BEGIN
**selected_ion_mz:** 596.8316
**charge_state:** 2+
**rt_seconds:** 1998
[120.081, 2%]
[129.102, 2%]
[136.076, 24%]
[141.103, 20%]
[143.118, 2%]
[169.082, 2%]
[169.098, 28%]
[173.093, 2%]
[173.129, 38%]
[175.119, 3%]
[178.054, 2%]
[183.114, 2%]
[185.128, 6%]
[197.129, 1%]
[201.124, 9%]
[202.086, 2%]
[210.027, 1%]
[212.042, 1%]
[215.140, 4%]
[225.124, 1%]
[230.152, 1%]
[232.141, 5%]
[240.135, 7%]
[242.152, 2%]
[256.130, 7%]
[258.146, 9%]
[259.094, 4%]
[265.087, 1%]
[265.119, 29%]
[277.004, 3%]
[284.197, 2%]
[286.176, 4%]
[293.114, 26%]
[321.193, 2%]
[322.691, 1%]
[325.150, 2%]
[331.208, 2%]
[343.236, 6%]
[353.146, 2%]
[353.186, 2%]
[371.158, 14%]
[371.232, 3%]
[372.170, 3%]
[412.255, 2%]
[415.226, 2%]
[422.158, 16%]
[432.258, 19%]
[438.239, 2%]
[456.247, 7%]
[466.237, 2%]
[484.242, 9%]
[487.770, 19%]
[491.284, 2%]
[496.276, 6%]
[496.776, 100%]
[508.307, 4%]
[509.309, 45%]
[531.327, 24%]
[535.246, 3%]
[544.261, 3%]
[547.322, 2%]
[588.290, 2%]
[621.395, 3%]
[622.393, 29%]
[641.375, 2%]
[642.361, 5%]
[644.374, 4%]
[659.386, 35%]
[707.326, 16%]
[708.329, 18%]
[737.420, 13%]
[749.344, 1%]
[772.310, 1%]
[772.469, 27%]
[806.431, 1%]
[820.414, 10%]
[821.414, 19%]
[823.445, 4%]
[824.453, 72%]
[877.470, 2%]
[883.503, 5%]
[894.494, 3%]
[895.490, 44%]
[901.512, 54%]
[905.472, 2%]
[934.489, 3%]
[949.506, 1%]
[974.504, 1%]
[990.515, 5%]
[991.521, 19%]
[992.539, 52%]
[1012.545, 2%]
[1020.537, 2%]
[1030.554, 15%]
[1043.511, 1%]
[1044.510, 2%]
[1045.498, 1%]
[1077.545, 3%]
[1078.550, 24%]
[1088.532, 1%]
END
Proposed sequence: SIPASDLPQVR(+10)
ID confidence: high
Mods: a heavy SILAC label on R11
Formula: C45[13C]6H87N11[15N]4O17
Theoretical neutral mass: 1191.6487 Da
Precursor error: -0.0 ppm
Bond coverage: 9 of 10
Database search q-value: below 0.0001
Protein match: Unconventional myosin-Id (MYO1D, O94832)
Species: Homo sapiens
Precursor neutral mass: 1191.649 Da
Identified fragments:
141.103  int(PA-CO)
169.098  int(PA)
173.129  a2
183.114  b2-H2O
185.128  y1
201.124  b2
256.130  int(PAS)
284.197  y2
371.158  int(PASD)
412.255  y3
438.239  b5-H2O
456.247  b5
484.242  int(PASDL)
487.770  y9-H2O++
496.776  y9++
509.309  y4
622.393  y5
737.420  y6
824.453  y7
895.490  y8
991.521  b10-NH3
992.539  y9

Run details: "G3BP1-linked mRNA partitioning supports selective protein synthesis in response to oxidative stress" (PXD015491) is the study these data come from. The specimen is from Homo sapiens. The study asks how the stress granule nucleator G3BP1 partitions mRNAs and proteins under arsenite-induced oxidative stress in prostate cancer PC-3 cells. For proteomics, APEX proximity labelling compared heavy SILAC cells expressing APEX-G3BP1 with light SILAC cells expressing empty APEX vector, with or without arsenite. Biotinylated proteins were pulled down with streptavidin and the light and heavy samples were mixed per run. Sample details: strain: PC-3; material: cells; extract: streptavidin pull-down of APEX-biotinylated proteins; silac mix: light empty-vector APEX control and heavy APEX-G3BP1. The proteins underwent trypsin digestion. The fragmentation method was HCD, and the measurements were made on Orbitrap Fusion Lumos.